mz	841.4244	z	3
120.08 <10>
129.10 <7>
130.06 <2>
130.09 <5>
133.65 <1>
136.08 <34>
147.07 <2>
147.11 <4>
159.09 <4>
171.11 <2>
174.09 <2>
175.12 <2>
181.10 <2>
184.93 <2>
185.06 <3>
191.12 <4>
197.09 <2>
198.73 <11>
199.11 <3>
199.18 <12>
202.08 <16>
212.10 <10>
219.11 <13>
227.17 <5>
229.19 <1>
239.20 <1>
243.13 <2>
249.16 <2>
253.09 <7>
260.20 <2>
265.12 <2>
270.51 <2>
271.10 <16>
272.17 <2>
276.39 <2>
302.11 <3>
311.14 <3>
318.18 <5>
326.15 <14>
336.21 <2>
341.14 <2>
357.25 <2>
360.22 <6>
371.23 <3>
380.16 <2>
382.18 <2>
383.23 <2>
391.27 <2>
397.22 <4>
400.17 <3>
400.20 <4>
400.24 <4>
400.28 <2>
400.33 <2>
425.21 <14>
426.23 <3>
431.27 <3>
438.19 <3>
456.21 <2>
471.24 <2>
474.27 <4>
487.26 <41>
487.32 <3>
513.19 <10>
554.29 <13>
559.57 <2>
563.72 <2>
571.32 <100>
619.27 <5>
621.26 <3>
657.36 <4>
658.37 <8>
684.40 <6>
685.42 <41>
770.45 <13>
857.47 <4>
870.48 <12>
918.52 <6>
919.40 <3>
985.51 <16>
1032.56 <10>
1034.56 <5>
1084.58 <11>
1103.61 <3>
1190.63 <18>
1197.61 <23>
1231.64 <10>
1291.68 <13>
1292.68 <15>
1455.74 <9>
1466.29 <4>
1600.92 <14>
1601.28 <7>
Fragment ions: 685.42 y6, 136.08 imm(Y), 1197.61 y11, 1292.68 y12-H2O, 219.11 b2, 513.19 internal PNEGD, 120.08 imm(F), 1455.74 y13-H2O, 129.10 y1-H2O, 318.18 b3, 619.27 internal PTEGAY, 130.09 y1-NH3, 147.11 y1, 857.47 y8, 191.12 a2, 426.23 internal PTVQ, 431.27 b4, 487.32 y4, 371.23 y3-NH3, 341.14 internal PNE, 456.21 internal PTEGA, 260.20 y2
Best candidate: FAVIYPTEGAYIPNEGDPTVQIK - strong, 90%
Elemental formula: C117H176N26O36
Mass error: -9.0 ppm
Explained intensity: 28%
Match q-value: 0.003
Protein match: Ubiquitin carboxyl-terminal hydrolase 7 (A0A3Q0KIU5)
Residues: 1353-1375
Species: Schistosoma mansoni
Likely interfering peptide: NSSYFVDWIPNNVK (2+, m/z 841.91): 202.08 b2, 360.22 y3, 474.27 y4, 571.32 y5, 684.40 y6, 870.48 y7, 985.51 y8, 1084.58 y9, 1231.64 y10

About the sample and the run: The analysed material came from Schistosoma mansoni. The sample: material: esophageal fragment of adult worm; time: adult, 45 days after mouse infection. Digest: trypsin. Spectra from Q Exactive HF.